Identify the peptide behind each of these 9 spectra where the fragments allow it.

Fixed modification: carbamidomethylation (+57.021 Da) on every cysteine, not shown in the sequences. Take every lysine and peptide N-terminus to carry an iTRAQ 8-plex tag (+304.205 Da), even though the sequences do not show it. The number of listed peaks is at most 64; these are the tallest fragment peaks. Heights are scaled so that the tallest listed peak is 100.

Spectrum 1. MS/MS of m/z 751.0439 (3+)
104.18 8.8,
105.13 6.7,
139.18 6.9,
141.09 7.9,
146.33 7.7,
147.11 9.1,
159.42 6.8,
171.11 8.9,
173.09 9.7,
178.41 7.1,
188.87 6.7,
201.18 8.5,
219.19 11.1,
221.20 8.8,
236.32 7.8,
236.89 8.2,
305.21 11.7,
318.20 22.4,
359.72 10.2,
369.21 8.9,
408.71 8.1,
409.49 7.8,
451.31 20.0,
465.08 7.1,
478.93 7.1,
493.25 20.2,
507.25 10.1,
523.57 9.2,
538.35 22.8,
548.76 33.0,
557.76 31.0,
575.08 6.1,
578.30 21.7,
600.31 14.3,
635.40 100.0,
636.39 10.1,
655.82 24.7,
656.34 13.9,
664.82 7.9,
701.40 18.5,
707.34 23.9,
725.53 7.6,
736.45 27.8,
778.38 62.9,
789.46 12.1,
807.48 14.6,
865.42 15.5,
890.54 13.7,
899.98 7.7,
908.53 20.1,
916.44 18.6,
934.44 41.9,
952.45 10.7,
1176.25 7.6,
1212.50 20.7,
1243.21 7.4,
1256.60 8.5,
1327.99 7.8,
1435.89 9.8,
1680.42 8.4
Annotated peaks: {"635.40": "y3", "778.38": "b5", "934.44": "b7-H3PO4", "736.45": "y4", "707.34": "b4", "538.35": "y2", "318.20": "y3^2", "578.30": "b3", "1212.50": "b9-H2O", "908.53": "y6", "451.31": "y1", "865.42": "b6", "807.48": "y5", "789.46": "y5-H2O", "305.21": "cleaved tag", "359.72": "y4-H2O^2", "636.39": "y3 isotope", "173.09": "internal TA"}
Best match: TGDEASS[Phospho]PTLTATPSK [70%]; alternatively TGDEASSPT[Phospho]LTATPSK [25%]

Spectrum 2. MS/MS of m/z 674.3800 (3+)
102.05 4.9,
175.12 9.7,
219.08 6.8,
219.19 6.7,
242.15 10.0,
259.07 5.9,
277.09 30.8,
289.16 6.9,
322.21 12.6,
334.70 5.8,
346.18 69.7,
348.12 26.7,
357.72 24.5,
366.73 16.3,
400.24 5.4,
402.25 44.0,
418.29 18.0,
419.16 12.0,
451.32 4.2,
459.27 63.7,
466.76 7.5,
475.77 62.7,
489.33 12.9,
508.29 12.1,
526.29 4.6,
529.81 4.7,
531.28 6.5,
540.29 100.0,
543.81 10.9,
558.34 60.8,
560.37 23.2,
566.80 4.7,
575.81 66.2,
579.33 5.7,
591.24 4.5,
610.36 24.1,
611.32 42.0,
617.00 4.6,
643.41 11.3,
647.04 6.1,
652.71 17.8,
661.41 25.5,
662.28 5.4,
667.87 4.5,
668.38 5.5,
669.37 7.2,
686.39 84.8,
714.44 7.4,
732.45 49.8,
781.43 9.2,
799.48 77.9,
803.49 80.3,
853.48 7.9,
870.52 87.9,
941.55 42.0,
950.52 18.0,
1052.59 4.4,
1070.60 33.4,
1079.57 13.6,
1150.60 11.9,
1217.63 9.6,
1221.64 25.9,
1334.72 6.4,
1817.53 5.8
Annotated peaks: {"870.52": "y8", "686.39": "y6", "803.49": "b6", "799.48": "y7", "346.18": "y3", "459.27": "y4", "558.34": "y5", "732.45": "b5", "941.55": "y9", "1070.60": "y10", "277.09": "internal M[Oxidation]E", "348.12": "internal AM[Oxidation]E", "1221.64": "b10", "661.41": "b4", "560.37": "b3", "950.52": "b7", "418.29": "b1", "652.71": "precursor-CH4SO^3", "1079.57": "b8", "489.33": "b2", "419.16": "internal AAM[Oxidation]E", "1150.60": "b9", "643.41": "b4-H2O", "242.15": "internal LQ", "175.12": "y1", "1217.63": "y11", "853.48": "y8-NH3", "714.44": "b5-H2O", "669.37": "y6-NH3", "289.16": "y2", "219.08": "internal AM[Oxidation]", "1334.72": "b11", "259.07": "internal M[Oxidation]E-H2O", "668.38": "precursor-NH3^3", "400.24": "y7^2", "102.05": "imm(E)", "1052.59": "y10-H2O"}
Best match: IAATAAM[Oxidation]EAALQVIGNR picked at isotope +1 [99%]
Formula: C79[13C]7H150N25[15N]O27S
Explained intensity: 66%
Cleavages seen: 16 of 16

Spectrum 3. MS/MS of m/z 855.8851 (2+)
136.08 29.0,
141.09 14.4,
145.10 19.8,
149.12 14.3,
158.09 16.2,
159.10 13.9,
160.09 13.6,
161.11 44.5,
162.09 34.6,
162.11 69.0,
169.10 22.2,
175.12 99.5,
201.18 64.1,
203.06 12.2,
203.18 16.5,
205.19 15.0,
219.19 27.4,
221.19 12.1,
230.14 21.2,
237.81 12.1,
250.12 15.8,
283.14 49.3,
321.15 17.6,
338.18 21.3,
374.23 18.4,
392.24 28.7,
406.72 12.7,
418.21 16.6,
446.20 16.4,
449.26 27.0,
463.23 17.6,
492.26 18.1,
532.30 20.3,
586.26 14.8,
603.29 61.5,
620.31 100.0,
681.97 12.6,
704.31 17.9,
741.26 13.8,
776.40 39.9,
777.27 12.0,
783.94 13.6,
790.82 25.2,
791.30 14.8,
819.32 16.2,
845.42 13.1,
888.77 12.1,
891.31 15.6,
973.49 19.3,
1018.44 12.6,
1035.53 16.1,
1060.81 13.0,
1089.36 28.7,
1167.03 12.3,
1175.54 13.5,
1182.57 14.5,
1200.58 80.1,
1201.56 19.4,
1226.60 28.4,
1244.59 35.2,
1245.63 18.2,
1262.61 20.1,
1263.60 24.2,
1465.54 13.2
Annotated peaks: {"620.31": "y5", "175.12": "y1", "603.29": "y5-NH3", "283.14": "internal PAN", "776.40": "y7", "136.08": "imm(Y)", "392.24": "b1", "449.26": "b2", "338.18": "y2", "532.30": "b3-CH4SO", "321.15": "y2-NH3", "446.20": "internal PANY", "158.09": "y1-NH3", "845.42": "y8-H3PO4"}
Best match: SGM[Oxidation]ATS[Phospho]GVPANYR [75%]; alternatively SGM[Oxidation]AT[Phospho]SGVPANYR [10%]

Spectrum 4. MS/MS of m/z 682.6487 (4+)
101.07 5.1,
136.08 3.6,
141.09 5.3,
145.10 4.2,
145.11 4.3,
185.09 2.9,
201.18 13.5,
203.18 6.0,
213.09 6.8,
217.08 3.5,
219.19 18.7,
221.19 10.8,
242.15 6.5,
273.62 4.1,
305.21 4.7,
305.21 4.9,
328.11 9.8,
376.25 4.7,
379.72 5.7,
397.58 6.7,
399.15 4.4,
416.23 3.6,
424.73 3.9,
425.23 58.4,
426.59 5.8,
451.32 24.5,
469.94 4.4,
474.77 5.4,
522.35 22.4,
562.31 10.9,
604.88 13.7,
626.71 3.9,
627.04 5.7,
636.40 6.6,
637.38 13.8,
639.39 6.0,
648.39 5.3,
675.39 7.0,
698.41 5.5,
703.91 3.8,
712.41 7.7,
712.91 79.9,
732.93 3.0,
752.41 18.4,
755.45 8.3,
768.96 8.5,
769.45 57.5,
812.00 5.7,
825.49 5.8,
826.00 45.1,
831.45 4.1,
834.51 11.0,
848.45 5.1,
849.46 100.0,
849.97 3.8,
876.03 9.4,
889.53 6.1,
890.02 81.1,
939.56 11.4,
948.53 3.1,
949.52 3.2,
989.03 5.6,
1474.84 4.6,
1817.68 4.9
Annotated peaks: {"849.46": "y5", "890.02": "b11^2", "712.91": "b8^2", "425.23": "y5^2", "769.45": "b9^2", "826.00": "b10^2", "451.32": "y1", "522.35": "y2", "752.41": "y4", "637.38": "y3", "604.88": "b6^2", "939.56": "b12^2", "562.31": "b3", "328.11": "internal PDD", "675.39": "b4", "213.09": "internal PD", "242.15": "internal LQ", "639.39": "b7-H2O^2", "474.77": "y6^2", "648.39": "b7^2", "101.07": "imm(Q)", "305.21": "cleaved tag", "376.25": "b1", "399.15": "internal PDDA", "831.45": "y5-H2O", "703.91": "b8-H2O^2", "416.23": "y5-H2O^2", "217.08": "internal SE", "949.52": "y6 isotope", "948.53": "y6", "185.09": "internal PD-CO"}
Best match: AGEITKSEILQVPDDAK picked at isotope +1 [99%]
Formula: C99[13C]21H204N29[15N]3O38
Explained intensity: 75%
Cleavages seen: 14 of 16

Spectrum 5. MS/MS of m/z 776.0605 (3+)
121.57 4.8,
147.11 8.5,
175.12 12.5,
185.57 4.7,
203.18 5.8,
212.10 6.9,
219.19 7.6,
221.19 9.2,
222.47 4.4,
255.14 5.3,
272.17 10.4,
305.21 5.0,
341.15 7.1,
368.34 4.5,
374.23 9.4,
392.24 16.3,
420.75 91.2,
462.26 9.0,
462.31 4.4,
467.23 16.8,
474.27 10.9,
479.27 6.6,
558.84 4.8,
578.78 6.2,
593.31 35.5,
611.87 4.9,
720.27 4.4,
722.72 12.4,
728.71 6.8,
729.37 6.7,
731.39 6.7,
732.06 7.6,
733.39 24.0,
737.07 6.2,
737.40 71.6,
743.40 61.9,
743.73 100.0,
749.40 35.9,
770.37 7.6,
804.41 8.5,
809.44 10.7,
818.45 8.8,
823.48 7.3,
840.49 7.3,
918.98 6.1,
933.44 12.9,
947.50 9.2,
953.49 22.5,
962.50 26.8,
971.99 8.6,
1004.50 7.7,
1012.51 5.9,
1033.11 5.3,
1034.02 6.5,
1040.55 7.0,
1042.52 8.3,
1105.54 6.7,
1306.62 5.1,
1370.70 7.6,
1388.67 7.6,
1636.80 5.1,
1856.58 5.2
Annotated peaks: {"743.73": "precursor-H3PO4^3 isotope", "420.75": "y7^2", "743.40": "precursor-H3PO4^3", "593.31": "b3", "392.24": "b1", "933.44": "b6", "175.12": "y1", "474.27": "y4", "272.17": "y2", "462.26": "y8-H3PO4^2", "818.45": "y15-H3PO4^2", "804.41": "b5", "1004.50": "b7", "770.37": "precursor-NH3^3", "1388.67": "b11-H3PO4", "823.48": "y7-NH3", "840.49": "y7", "341.15": "internal PNE", "1105.54": "b8", "479.27": "b2", "918.98": "y17-H3PO4^2", "255.14": "y2-NH3", "1636.80": "y14", "305.21": "cleaved tag"}
Best match: SSNPNEATLST[Phospho]PLRTTPR [85%]; alternatively SSNPNEATLS[Phospho]TPLRTTPR [10%]
Formula: C87[13C]7H161N29[15N]O36P
Explained intensity: 52%
Cleavages seen: 12 of 17

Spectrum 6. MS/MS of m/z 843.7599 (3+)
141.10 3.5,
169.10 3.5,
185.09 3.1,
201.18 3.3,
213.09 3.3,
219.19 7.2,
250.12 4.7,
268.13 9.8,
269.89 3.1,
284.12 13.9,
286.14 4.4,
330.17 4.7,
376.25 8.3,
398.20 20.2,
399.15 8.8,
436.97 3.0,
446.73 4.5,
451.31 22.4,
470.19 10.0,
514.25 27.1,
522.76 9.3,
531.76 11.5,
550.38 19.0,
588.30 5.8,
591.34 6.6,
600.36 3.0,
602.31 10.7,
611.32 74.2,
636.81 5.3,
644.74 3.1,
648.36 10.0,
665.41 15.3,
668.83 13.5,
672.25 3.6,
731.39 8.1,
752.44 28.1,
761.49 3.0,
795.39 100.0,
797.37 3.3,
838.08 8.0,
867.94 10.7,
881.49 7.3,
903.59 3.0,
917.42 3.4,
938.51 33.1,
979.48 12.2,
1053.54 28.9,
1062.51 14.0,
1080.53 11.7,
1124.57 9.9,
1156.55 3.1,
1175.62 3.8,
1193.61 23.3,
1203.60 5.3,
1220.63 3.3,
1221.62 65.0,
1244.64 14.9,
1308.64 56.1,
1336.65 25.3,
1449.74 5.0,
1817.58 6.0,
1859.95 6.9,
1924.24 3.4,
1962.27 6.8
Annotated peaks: {"795.39": "b5", "611.32": "y9^2", "1221.62": "y9", "1308.64": "b10", "938.51": "y6", "1053.54": "y7", "752.44": "y4", "514.25": "internal PSTID", "1336.65": "y10", "1193.61": "b9", "451.31": "y1", "550.38": "y2", "665.41": "y3", "1244.64": "b10-CH4SO", "1062.51": "b8-H2O", "284.12": "internal DPA", "668.83": "y10^2", "979.48": "b7", "1080.53": "b8", "602.31": "y9-H2O^2", "867.94": "y14^2", "648.36": "b4", "470.19": "internal PADGE", "1124.57": "y8", "268.13": "internal PST-H2O", "399.15": "internal DPAD", "376.25": "b1", "731.39": "b5-CH4SO", "838.08": "precursor-NH3^3", "881.49": "y5", "591.34": "b3", "1203.60": "y9-H2O", "1449.74": "y11", "330.17": "internal TID", "286.14": "internal PST", "141.10": "internal PA-CO", "169.10": "internal PA", "213.09": "internal DP", "185.09": "internal PS"}
Best match: ASQGM[Oxidation]PSTIDPADGESDVK [99%]
Formula: C91[13C]14H173N27[15N]2O40S
Explained intensity: 85%
Cleavages seen: 16 of 18

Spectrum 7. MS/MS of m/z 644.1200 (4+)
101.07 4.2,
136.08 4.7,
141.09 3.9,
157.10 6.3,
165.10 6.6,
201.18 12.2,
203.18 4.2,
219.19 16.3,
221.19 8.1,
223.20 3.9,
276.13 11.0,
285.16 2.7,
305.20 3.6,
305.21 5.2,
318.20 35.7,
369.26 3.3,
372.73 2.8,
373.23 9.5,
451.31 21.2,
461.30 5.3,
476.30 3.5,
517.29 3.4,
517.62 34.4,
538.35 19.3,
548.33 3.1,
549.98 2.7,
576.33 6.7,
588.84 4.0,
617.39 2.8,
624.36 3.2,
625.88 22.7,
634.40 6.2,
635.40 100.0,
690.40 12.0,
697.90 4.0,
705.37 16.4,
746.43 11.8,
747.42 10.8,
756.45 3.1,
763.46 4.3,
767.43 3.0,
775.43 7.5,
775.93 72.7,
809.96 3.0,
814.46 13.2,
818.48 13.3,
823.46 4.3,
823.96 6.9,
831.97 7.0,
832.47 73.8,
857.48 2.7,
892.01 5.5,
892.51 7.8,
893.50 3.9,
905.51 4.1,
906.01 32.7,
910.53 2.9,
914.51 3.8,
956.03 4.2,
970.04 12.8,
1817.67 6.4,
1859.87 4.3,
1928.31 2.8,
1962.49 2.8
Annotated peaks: {"635.40": "y3", "832.47": "b10^2", "775.93": "b9^2", "318.20": "y3^2", "906.01": "b11^2", "625.88": "b6^2", "451.31": "y1", "538.35": "y2", "705.37": "b4", "970.04": "b12^2", "690.40": "b7^2", "746.43": "y4-NH3", "276.13": "internal FQ", "747.42": "b8^2", "373.23": "y4-H2O^2", "892.51": "y5-H2O", "823.96": "b10-NH3^2", "576.33": "b3", "461.30": "b2", "305.21": "cleaved tag", "763.46": "y4", "823.46": "b10-H2O^2", "101.07": "imm(Q)", "893.50": "y5-NH3", "548.33": "a3", "910.53": "y5", "617.39": "y3-H2O", "285.16": "internal NGL"}
Best match: GVDEIKENGLFQPSK [99%]
Formula: C94[13C]21H189N28[15N]3O34
Explained intensity: 70%
Cleavages seen: 12 of 14

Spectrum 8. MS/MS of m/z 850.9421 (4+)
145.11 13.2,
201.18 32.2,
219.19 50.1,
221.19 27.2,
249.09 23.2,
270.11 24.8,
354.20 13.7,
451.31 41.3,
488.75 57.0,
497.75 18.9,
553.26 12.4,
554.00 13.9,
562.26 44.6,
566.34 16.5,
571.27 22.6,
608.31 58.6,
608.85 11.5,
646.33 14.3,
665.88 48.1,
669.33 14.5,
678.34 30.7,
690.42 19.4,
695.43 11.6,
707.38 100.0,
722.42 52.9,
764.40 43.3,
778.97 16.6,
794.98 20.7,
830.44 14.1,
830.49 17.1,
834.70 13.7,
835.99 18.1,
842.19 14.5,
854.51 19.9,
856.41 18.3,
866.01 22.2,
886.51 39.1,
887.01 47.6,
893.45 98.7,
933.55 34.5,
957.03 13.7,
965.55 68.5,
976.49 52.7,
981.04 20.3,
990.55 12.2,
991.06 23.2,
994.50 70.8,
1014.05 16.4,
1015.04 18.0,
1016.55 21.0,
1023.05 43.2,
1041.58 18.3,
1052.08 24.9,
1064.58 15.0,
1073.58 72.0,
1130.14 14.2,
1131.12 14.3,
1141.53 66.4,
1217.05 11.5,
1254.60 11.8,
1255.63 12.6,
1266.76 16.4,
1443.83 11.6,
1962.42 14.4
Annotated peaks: {"707.38": "b4", "893.45": "b6", "1073.58": "y14^2", "994.50": "b7", "965.55": "y12^2", "1141.53": "b8", "608.31": "b3", "722.42": "y7^2", "976.49": "b7-H2O", "665.88": "y6^2", "887.01": "y10^2 isotope", "764.40": "b5", "1023.05": "y13^2", "451.31": "y1", "886.51": "y10^2", "933.55": "y12-CH4SO^2", "249.09": "internal TM[Oxidation]", "991.06": "y13-CH4SO^2", "854.51": "y10-CH4SO^2", "690.42": "y7-CH4SO^2", "1041.58": "y14-CH4SO^2", "835.99": "y9^2", "778.97": "y8^2", "566.34": "y2", "1266.76": "y6-CH4SO", "1014.05": "y13-H2O^2", "1064.58": "y14-H2O^2", "1130.14": "y15^2", "957.03": "y12-NH3^2", "834.70": "precursor-CH4SO^4", "1254.60": "b9", "1443.83": "y7", "608.85": "y5^2"}
Best match: TSDVGETM[Oxidation]LTDGTTNIINAM[Oxidation]KDK picked at isotope +1 [99%]
Formula: C121[13C]21H243N36[15N]3O51S2
Explained intensity: 65%
Cleavages seen: 17 of 22

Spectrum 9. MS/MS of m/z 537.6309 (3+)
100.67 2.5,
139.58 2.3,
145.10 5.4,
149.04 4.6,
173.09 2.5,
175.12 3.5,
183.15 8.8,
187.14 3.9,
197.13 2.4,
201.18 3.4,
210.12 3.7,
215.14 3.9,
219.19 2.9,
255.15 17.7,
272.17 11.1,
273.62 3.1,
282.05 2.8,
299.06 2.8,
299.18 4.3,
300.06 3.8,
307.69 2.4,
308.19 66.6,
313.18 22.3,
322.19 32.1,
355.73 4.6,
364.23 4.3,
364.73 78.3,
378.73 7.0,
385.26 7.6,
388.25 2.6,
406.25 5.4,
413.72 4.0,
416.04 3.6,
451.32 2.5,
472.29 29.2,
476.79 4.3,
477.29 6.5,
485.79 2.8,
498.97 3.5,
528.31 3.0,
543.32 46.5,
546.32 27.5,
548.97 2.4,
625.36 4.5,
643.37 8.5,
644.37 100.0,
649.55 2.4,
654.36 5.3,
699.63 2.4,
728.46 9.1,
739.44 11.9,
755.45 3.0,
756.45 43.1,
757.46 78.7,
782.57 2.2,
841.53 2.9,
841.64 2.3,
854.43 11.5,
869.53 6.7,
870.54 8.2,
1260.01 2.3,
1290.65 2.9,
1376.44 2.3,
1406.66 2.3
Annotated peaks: {"644.37": "y6", "757.46": "y7", "543.32": "y5", "756.45": "b5-H3PO4", "472.29": "y4", "546.32": "b3-H3PO4", "255.15": "y2-NH3", "739.44": "y7-H2O", "854.43": "b5", "272.17": "y2", "643.37": "b4-H3PO4", "870.54": "y8", "385.26": "y3", "869.53": "b6-H3PO4", "477.29": "b2", "145.10": "internal TA-CO", "215.14": "internal LT", "187.14": "internal LT-CO", "175.12": "y1", "173.09": "internal TA", "197.13": "internal LT-H2O"}
Best match: TAS[Phospho]PILTASLPR [99%]
Formula: C61[13C]7H120N18[15N]O23P
Explained intensity: 56%
Cleavages seen: 9 of 11

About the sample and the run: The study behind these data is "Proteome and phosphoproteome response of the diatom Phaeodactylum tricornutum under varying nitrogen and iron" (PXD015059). Sample from Phaeodactylum tricornutum. The diatom Phaeodactylum tricornutum was grown under varying iron levels over a diel cycle, or under short-term nitrogen changes with different nitrogen sources. The proteome and phosphoproteome were profiled with iTRAQ labelling to find phosphorylation changes tied to nutrient status. Measured on LTQ Orbitrap Velos.